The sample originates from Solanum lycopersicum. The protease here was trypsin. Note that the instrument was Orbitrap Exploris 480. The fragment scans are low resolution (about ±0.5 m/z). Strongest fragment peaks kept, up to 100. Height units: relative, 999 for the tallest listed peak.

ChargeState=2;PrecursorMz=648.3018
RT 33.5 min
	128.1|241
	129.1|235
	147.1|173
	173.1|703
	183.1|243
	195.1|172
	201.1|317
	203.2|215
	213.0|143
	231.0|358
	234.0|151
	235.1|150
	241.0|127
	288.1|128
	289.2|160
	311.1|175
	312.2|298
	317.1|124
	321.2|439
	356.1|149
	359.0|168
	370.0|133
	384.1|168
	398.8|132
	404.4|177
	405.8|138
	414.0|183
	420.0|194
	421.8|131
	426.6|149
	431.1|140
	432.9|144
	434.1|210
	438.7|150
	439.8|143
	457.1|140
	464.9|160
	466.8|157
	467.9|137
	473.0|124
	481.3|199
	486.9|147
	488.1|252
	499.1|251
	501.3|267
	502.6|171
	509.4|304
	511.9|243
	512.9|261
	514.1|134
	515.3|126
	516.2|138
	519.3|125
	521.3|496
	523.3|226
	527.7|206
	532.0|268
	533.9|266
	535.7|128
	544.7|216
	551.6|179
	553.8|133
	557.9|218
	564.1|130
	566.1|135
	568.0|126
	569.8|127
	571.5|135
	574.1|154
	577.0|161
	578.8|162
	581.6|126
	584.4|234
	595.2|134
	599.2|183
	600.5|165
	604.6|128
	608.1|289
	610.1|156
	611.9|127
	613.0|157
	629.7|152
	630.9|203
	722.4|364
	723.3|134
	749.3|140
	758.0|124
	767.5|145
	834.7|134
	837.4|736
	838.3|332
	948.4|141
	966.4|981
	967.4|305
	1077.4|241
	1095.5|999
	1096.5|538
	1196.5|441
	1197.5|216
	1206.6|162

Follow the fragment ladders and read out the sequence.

With m/z 648.3018 and charge 2+, the precursor has a neutral mass of 1294.589 Da.

y series, C-terminal end first, starting from the mass of water plus a proton (19.018):
y1 147.1: +128.1 = K/Q
y2 234.0: +86.9 = S
y3 321.2: +87.2 = S
y4 434.1: +112.9 = L/I
y5 521.3: +87.2 = S
y7 722.4: +201.1 = a gap, perhaps N + S
y8 837.4: +115.0 = D
y9 966.4: +129.0 = E
y10 1095.5: +129.1 = E
y11 1196.5: +101.0 = T
Final y -> MH+: 99.1 = V

The b series goes from the N-terminus, and its starting value is a proton (1.007):
b2 201.1: +200.1 = a gap, perhaps A + E, or L/I + S, or T + V
b? 574.1: +373.0 = a gap that this step does not resolve

What the steps support is VTEED{201.1}SLSS(K/Q); they leave the rest open. Any L could be I.

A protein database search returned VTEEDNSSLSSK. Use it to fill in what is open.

201.1: NS, 201.075 by calculation
The peptide's calculated mass is 1294.589 Da.

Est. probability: 0.99
Explained peaks: 147.1 y1 | 234.0 y2 | 321.2 y3 | 434.1 y4 | 521.3 y5 | 722.4 y7 | 837.4 y8 | 966.4 y9 | 1095.5 y10 | 1196.5 y11 | 201.1 b2 | 574.1 b5 | 948.4 y9-H2O | 1077.4 y10-H2O | 183.1 b2-H2O | 312.2 b3-H2O | 173.1 a2 | 723.3 y7 isotope | 838.3 y8 isotope | 967.4 y9 isotope | 1096.5 y10 isotope | 1197.5 y11 isotope